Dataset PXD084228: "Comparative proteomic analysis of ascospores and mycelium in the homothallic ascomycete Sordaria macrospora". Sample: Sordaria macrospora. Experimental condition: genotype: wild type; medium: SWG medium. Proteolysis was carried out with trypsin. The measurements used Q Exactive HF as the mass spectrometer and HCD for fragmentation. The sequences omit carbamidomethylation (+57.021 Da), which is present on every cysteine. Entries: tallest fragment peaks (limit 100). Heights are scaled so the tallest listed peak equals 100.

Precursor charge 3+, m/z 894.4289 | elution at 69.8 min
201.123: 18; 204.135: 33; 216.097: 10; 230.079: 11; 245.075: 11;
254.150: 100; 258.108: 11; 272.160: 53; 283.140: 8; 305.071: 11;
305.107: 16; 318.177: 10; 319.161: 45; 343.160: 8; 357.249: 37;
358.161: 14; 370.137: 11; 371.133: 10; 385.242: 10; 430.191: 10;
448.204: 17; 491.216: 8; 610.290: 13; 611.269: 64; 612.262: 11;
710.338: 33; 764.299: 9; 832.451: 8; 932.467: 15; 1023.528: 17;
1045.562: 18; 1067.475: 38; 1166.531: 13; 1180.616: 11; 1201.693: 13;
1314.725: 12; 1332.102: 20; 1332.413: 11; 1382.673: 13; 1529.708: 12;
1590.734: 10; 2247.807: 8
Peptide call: LSAIYGGTYM[Oxidation]LNTNVDELVYEN[Deamidated]GK 0.90
Calculated mass: 2680.2578 Da
Mass error: +2.6 ppm
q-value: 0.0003
Taxon: Sordaria macrospora
Fragment matches:
ion	m/z
y2	204.14
y3	319.16
y4	448.20
y5	611.27
y6	710.34
b2	201.12
b3	272.16
b4	385.24
y4-H2O	430.19
b3-H2O	254.15
a4	357.25
int NT	216.10
int DE	245.08
int DEL	358.16